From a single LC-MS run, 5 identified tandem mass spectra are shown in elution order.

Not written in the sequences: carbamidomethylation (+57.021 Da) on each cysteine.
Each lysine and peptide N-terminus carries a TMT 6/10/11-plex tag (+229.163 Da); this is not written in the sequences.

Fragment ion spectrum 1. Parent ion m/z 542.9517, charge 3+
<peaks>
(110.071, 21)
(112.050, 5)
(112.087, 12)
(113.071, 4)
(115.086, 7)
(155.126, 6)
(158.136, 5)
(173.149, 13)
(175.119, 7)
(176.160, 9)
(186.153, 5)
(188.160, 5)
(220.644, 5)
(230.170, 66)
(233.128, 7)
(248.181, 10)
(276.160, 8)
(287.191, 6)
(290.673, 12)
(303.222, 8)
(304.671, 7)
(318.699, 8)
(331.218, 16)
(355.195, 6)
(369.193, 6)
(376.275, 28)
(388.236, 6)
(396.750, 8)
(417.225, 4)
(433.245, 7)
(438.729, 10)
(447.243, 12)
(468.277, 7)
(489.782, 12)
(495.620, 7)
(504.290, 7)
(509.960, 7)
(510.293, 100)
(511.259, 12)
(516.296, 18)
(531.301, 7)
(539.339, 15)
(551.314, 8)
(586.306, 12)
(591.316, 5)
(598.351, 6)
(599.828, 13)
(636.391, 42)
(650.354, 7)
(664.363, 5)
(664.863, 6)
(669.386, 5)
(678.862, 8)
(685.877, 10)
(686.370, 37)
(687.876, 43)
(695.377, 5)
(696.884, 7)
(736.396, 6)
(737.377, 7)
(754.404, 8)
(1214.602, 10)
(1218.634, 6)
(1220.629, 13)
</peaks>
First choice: THT(ph)GERPYK
Certainty: high
Other possibilities: none close
Explained peaks:
<peaks>
(110.071, 21) [H immonium]
(112.050, 5) [?]
(112.087, 12) [R-NH3 immonium]
(113.071, 4) [?]
(115.086, 7) [?]
(155.126, 6) [?]
(158.136, 5) [?]
(173.149, 13) [?]
(175.119, 7) [?]
(176.160, 9) [?]
(186.153, 5) [?]
(188.160, 5) [?]
(220.644, 5) [?]
(230.170, 66) [whole tag]
(233.128, 7) [?]
(248.181, 10) [?]
(276.160, 8) [b(3)-H3PO4++]
(287.191, 6) [?]
(290.673, 12) [?]
(303.222, 8) [a(1)]
(304.671, 7) [b(4)-H3PO4++]
(318.699, 8) [y(3)++]
(331.218, 16) [b(1)]
(355.195, 6) [?]
(369.193, 6) [b(5)-H3PO4++]
(376.275, 28) [y(1)]
(388.236, 6) [y(4)-NH3++]
(396.750, 8) [y(4)++]
(417.225, 4) [internal-RPY]
(433.245, 7) [?]
(438.729, 10) [?]
(447.243, 12) [b(6)-H3PO4++]
(468.277, 7) [b(2)]
(489.782, 12) [y(6)++]
(495.620, 7) [?]
(504.290, 7) [?]
(509.960, 7) [?]
(510.293, 100) [precursor-H3PO4+++]
(511.259, 12) [?]
(516.296, 18) [?]
(531.301, 7) [y(7)-H3PO4++]
(539.339, 15) [y(2)]
(551.314, 8) [b(3)-H3PO4]
(586.306, 12) [?]
(591.316, 5) [?]
(598.351, 6) [?]
(599.828, 13) [y(8)-H3PO4++]
(636.391, 42) [y(3)]
(650.354, 7) [?]
(664.363, 5) [?]
(664.863, 6) [?]
(669.386, 5) [?]
(678.862, 8) [?]
(685.877, 10) [?]
(686.370, 37) [?]
(687.876, 43) [?]
(695.377, 5) [?]
(696.884, 7) [?]
(736.396, 6) [?]
(737.377, 7) [b(5)-H3PO4]
(754.404, 8) [?]
(1214.602, 10) [?]
(1218.634, 6) [?]
(1220.629, 13) [?]
</peaks>

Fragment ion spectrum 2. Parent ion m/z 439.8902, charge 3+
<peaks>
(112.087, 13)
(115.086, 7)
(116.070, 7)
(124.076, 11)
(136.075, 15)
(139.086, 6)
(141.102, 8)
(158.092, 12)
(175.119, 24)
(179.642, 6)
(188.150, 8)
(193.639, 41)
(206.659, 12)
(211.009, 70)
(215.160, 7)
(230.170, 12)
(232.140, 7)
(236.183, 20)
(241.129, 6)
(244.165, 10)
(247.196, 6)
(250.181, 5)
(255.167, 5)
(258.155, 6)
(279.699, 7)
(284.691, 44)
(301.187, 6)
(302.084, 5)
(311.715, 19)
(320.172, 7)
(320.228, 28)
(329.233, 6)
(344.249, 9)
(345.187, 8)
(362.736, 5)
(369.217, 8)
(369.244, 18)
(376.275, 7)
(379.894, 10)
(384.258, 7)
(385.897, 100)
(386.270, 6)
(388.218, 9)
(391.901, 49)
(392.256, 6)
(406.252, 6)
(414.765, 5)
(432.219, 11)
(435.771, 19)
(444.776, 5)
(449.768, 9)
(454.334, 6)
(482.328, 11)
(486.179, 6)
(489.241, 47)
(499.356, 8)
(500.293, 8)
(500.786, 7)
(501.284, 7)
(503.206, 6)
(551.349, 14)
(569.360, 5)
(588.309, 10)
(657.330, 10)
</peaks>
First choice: RLS(ph)VGSSM(ox)R
Certainty: fairly high
Other possibilities: none close
Explained peaks:
<peaks>
(112.087, 13) [R-NH3 immonium]
(115.086, 7) [?]
(116.070, 7) [?]
(124.076, 11) [?]
(136.075, 15) [?]
(139.086, 6) [?]
(141.102, 8) [?]
(158.092, 12) [y(1)-NH3]
(175.119, 24) [y(1)]
(179.642, 6) [?]
(188.150, 8) [?]
(193.639, 41) [b(1)++]
(206.659, 12) [?]
(211.009, 70) [?]
(215.160, 7) [?]
(230.170, 12) [whole tag]
(232.140, 7) [?]
(236.183, 20) [?]
(241.129, 6) [?]
(244.165, 10) [?]
(247.196, 6) [?]
(250.181, 5) [b(2)++]
(255.167, 5) [?]
(258.155, 6) [y(2)-CH4SO]
(279.699, 7) [?]
(284.691, 44) [b(3)-H3PO4++]
(301.187, 6) [?]
(302.084, 5) [?]
(311.715, 19) [?]
(320.172, 7) [?]
(320.228, 28) [?]
(329.233, 6) [?]
(344.249, 9) [?]
(345.187, 8) [y(3)-CH4SO]
(362.736, 5) [b(5)-H3PO4++]
(369.217, 8) [?]
(369.244, 18) [?]
(376.275, 7) [?]
(379.894, 10) [?]
(384.258, 7) [?]
(385.897, 100) [?]
(386.270, 6) [b(1)]
(388.218, 9) [?]
(391.901, 49) [?]
(392.256, 6) [?]
(406.252, 6) [b(6)-H3PO4++]
(414.765, 5) [?]
(432.219, 11) [y(4)-CH4SO]
(435.771, 19) [?]
(444.776, 5) [?]
(449.768, 9) [b(7)-H3PO4++]
(454.334, 6) [?]
(482.328, 11) [b(2)-NH3]
(486.179, 6) [?]
(489.241, 47) [y(5)-CH4SO]
(499.356, 8) [b(2)]
(500.293, 8) [?]
(500.786, 7) [?]
(501.284, 7) [?]
(503.206, 6) [?]
(551.349, 14) [?]
(569.360, 5) [?]
(588.309, 10) [y(6)-CH4SO]
(657.330, 10) [?]
</peaks>

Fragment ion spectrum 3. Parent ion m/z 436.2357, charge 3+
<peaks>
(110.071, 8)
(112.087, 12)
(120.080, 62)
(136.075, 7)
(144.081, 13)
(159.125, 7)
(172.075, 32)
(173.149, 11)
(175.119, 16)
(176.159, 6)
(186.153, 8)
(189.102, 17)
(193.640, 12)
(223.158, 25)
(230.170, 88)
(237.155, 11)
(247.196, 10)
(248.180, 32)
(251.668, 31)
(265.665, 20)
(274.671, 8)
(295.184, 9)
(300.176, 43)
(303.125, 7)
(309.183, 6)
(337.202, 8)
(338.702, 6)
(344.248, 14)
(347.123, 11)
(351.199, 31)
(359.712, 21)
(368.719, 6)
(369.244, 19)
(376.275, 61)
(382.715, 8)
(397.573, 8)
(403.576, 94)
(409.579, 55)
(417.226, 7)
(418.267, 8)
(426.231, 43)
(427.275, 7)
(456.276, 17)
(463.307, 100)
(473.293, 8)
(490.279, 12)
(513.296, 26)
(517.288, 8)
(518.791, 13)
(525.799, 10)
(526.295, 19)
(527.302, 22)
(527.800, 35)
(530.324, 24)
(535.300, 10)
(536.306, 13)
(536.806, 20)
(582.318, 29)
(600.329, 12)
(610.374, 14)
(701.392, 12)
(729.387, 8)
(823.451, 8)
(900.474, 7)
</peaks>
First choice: RSGS(ph)FSK
Certainty: high
Other possibilities: none close
Explained peaks:
<peaks>
(110.071, 8) [?]
(112.087, 12) [R-NH3 immonium]
(120.080, 62) [F immonium]
(136.075, 7) [?]
(144.081, 13) [?]
(159.125, 7) [?]
(172.075, 32) [?]
(173.149, 11) [?]
(175.119, 16) [?]
(176.159, 6) [?]
(186.153, 8) [?]
(189.102, 17) [?]
(193.640, 12) [b(1)++]
(223.158, 25) [?]
(230.170, 88) [whole tag]
(237.155, 11) [b(2)++]
(247.196, 10) [?]
(248.180, 32) [?]
(251.668, 31) [?]
(265.665, 20) [b(3)++]
(274.671, 8) [?]
(295.184, 9) [?]
(300.176, 43) [b(4)-H3PO4++]
(303.125, 7) [?]
(309.183, 6) [?]
(337.202, 8) [?]
(338.702, 6) [?]
(344.248, 14) [?]
(347.123, 11) [?]
(351.199, 31) [?]
(359.712, 21) [?]
(368.719, 6) [?]
(369.244, 19) [?]
(376.275, 61) [y(1)]
(382.715, 8) [?]
(397.573, 8) [?]
(403.576, 94) [precursor-H3PO4+++]
(409.579, 55) [?]
(417.226, 7) [b(6)-H3PO4++]
(418.267, 8) [?]
(426.231, 43) [?]
(427.275, 7) [?]
(456.276, 17) [b(2)-NH3]
(463.307, 100) [y(2)]
(473.293, 8) [?]
(490.279, 12) [?]
(513.296, 26) [b(3)-NH3]
(517.288, 8) [?]
(518.791, 13) [?]
(525.799, 10) [?]
(526.295, 19) [?]
(527.302, 22) [?]
(527.800, 35) [?]
(530.324, 24) [b(3)]
(535.300, 10) [?]
(536.306, 13) [?]
(536.806, 20) [?]
(582.318, 29) [?]
(600.329, 12) [?]
(610.374, 14) [y(3)]
(701.392, 12) [?]
(729.387, 8) [?]
(823.451, 8) [y(6)-H3PO4]
(900.474, 7) [?]
</peaks>

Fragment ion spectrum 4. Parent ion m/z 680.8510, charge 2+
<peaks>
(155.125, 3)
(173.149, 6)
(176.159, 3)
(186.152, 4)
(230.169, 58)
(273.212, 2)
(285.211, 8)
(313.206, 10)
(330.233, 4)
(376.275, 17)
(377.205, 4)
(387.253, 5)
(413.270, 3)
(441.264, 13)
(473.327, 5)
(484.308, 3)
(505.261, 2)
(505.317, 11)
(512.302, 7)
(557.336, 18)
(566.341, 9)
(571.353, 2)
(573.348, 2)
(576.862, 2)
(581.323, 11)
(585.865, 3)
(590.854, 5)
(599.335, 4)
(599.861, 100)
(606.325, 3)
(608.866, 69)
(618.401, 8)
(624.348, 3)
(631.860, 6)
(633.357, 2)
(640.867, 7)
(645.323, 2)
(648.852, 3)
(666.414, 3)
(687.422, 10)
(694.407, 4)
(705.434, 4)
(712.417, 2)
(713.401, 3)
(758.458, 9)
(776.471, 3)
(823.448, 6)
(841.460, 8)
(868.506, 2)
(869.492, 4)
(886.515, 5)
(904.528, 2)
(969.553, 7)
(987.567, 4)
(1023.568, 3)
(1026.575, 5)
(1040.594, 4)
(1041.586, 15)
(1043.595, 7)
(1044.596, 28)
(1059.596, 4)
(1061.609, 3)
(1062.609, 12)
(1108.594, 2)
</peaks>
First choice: M(ox)QAS(ph)IEK
Certainty: fairly high
Other possibilities: none close
Explained peaks:
<peaks>
(155.125, 3) [?]
(173.149, 6) [?]
(176.159, 3) [?]
(186.152, 4) [?]
(230.169, 58) [whole tag]
(273.212, 2) [?]
(285.211, 8) [?]
(313.206, 10) [?]
(330.233, 4) [?]
(376.275, 17) [y(1)]
(377.205, 4) [b(1)]
(387.253, 5) [?]
(413.270, 3) [?]
(441.264, 13) [b(2)-CH4SO]
(473.327, 5) [?]
(484.308, 3) [?]
(505.261, 2) [b(2)]
(505.317, 11) [y(2)]
(512.302, 7) [b(3)-CH4SO]
(557.336, 18) [?]
(566.341, 9) [?]
(571.353, 2) [?]
(573.348, 2) [?]
(576.862, 2) [?]
(581.323, 11) [?]
(585.865, 3) [?]
(590.854, 5) [?]
(599.335, 4) [?]
(599.861, 100) [?]
(606.325, 3) [?]
(608.866, 69) [?]
(618.401, 8) [y(3)]
(624.348, 3) [?]
(631.860, 6) [precursor-H3PO4++]
(633.357, 2) [?]
(640.867, 7) [?]
(645.323, 2) [b(4)-H3PO4]
(648.852, 3) [precursor-CH4SO++]
(666.414, 3) [?]
(687.422, 10) [y(4)-H3PO4]
(694.407, 4) [?]
(705.434, 4) [?]
(712.417, 2) [?]
(713.401, 3) [?]
(758.458, 9) [y(5)-H3PO4]
(776.471, 3) [?]
(823.448, 6) [?]
(841.460, 8) [?]
(868.506, 2) [?]
(869.492, 4) [?]
(886.515, 5) [y(6)-H3PO4]
(904.528, 2) [?]
(969.553, 7) [?]
(987.567, 4) [?]
(1023.568, 3) [?]
(1026.575, 5) [?]
(1040.594, 4) [?]
(1041.586, 15) [?]
(1043.595, 7) [?]
(1044.596, 28) [?]
(1059.596, 4) [?]
(1061.609, 3) [?]
(1062.609, 12) [?]
(1108.594, 2) [?]
</peaks>

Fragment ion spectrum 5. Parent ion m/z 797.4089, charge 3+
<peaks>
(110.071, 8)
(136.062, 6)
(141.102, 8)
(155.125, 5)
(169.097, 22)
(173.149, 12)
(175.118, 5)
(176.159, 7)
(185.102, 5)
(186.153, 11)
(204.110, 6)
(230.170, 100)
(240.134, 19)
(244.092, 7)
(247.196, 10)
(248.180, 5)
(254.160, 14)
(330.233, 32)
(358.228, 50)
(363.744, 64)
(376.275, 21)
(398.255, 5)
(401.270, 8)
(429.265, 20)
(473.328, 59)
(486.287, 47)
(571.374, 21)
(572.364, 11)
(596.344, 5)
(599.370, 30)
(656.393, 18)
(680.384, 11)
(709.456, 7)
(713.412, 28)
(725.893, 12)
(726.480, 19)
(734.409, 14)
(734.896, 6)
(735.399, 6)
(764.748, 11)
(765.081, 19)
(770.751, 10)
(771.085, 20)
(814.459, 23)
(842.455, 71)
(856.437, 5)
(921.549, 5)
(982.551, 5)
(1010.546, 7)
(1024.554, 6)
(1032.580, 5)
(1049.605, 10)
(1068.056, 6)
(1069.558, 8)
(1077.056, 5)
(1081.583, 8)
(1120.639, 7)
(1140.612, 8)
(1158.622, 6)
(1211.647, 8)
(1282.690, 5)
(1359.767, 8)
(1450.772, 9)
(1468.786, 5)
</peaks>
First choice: QAGIGGEPAAAGAGCS(ph)PRPK
Certainty: high
Other possibilities: none close
Explained peaks:
<peaks>
(110.071, 8) [?]
(136.062, 6) [?]
(141.102, 8) [internal-PA-CO]
(155.125, 5) [?]
(169.097, 22) [internal-PA]
(173.149, 12) [?]
(175.118, 5) [?]
(176.159, 7) [?]
(185.102, 5) [?]
(186.153, 11) [?]
(204.110, 6) [?]
(230.170, 100) [whole tag]
(240.134, 19) [internal-PAA]
(244.092, 7) [internal-GGE]
(247.196, 10) [?]
(248.180, 5) [?]
(254.160, 14) [internal-PR]
(330.233, 32) [a(1)]
(358.228, 50) [b(1)]
(363.744, 64) [y(4)++]
(376.275, 21) [y(1)]
(398.255, 5) [y(5)-H3PO4++]
(401.270, 8) [a(2)]
(429.265, 20) [b(2)]
(473.328, 59) [y(2)]
(486.287, 47) [b(3)]
(571.374, 21) [a(4)]
(572.364, 11) [?]
(596.344, 5) [?]
(599.370, 30) [b(4)]
(656.393, 18) [b(5)]
(680.384, 11) [?]
(709.456, 7) [y(4)-NH3]
(713.412, 28) [b(6)]
(725.893, 12) [y(13)-H3PO4++]
(726.480, 19) [y(4)]
(734.409, 14) [?]
(734.896, 6) [?]
(735.399, 6) [?]
(764.748, 11) [precursor-H3PO4+++]
(765.081, 19) [precursor-H3PO4+++ iso1]
(770.751, 10) [?]
(771.085, 20) [?]
(814.459, 23) [a(7)]
(842.455, 71) [b(7)]
(856.437, 5) [?]
(921.549, 5) [?]
(982.551, 5) [a(9)]
(1010.546, 7) [b(9)]
(1024.554, 6) [?]
(1032.580, 5) [?]
(1049.605, 10) [?]
(1068.056, 6) [?]
(1069.558, 8) [?]
(1077.056, 5) [?]
(1081.583, 8) [b(10)]
(1120.639, 7) [?]
(1140.612, 8) [y(9)-H3PO4]
(1158.622, 6) [?]
(1211.647, 8) [y(10)-H3PO4]
(1282.690, 5) [y(11)-H3PO4]
(1359.767, 8) [?]
(1450.772, 9) [y(13)-H3PO4]
(1468.786, 5) [?]
</peaks>

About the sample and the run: Source species: Homo sapiens. Cell lysates digested, labelled with tandem mass tags, phosphopeptides enriched by immobilized metal affinity chromatography (stepwise elution fractions); LC-MS/MS on a Q Exactive with MS2-based TMT quantitation. Proteolysis: trypsin. Data acquired on Q Exactive.